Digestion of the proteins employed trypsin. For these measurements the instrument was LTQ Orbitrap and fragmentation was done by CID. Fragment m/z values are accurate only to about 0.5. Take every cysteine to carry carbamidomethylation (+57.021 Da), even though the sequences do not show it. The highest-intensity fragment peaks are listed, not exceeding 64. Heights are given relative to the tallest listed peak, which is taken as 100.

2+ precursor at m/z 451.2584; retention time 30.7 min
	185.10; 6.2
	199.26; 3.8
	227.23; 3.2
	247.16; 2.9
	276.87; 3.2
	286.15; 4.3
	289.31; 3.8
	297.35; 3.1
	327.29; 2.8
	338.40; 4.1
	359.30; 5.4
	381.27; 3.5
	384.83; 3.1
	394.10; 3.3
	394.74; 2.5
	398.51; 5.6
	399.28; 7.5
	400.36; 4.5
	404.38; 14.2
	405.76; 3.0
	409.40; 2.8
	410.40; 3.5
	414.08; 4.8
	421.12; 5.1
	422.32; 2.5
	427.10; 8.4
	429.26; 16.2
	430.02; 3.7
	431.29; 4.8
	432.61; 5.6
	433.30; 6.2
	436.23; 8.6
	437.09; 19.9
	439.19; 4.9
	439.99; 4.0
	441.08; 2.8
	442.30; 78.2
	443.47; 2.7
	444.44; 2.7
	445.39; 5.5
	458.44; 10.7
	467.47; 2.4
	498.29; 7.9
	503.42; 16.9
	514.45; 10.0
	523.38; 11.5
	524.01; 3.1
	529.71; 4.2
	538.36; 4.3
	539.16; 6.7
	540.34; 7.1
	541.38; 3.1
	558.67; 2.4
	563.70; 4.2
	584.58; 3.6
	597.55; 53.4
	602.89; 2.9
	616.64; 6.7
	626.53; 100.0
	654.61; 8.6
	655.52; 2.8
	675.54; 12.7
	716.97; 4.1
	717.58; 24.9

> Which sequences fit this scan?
{"AITLVDNR": "very likely"}

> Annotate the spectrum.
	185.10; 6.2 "?"
	199.26; 3.8 "?"
	227.23; 3.2 "?"
	247.16; 2.9 "?"
	276.87; 3.2 "?"
	286.15; 4.3 "?"
	289.31; 3.8 "y2"
	297.35; 3.1 "?"
	327.29; 2.8 "?"
	338.40; 4.1 "?"
	359.30; 5.4 "?"
	381.27; 3.5 "?"
	384.83; 3.1 "?"
	394.10; 3.3 "?"
	394.74; 2.5 "?"
	398.51; 5.6 "?"
	399.28; 7.5 "b4"
	400.36; 4.5 "?"
	404.38; 14.2 "y3"
	405.76; 3.0 "?"
	409.40; 2.8 "?"
	410.40; 3.5 "?"
	414.08; 4.8 "?"
	421.12; 5.1 "?"
	422.32; 2.5 "?"
	427.10; 8.4 "?"
	429.26; 16.2 "?"
	430.02; 3.7 "?"
	431.29; 4.8 "?"
	432.61; 5.6 "?"
	433.30; 6.2 "?"
	436.23; 8.6 "?"
	437.09; 19.9 "?"
	439.19; 4.9 "?"
	439.99; 4.0 "?"
	441.08; 2.8 "?"
	442.30; 78.2 "prec-H2O²⁺"
	443.47; 2.7 "?"
	444.44; 2.7 "?"
	445.39; 5.5 "?"
	458.44; 10.7 "?"
	467.47; 2.4 "?"
	498.29; 7.9 "?"
	503.42; 16.9 "y4"
	514.45; 10.0 "?"
	523.38; 11.5 "?"
	524.01; 3.1 "?"
	529.71; 4.2 "?"
	538.36; 4.3 "?"
	539.16; 6.7 "?"
	540.34; 7.1 "?"
	541.38; 3.1 "?"
	558.67; 2.4 "?"
	563.70; 4.2 "?"
	584.58; 3.6 "?"
	597.55; 53.4 "?"
	602.89; 2.9 "?"
	616.64; 6.7 "?"
	626.53; 100.0 "?"
	654.61; 8.6 "?"
	655.52; 2.8 "?"
	675.54; 12.7 "?"
	716.97; 4.1 "?"
	717.58; 24.9 "y6"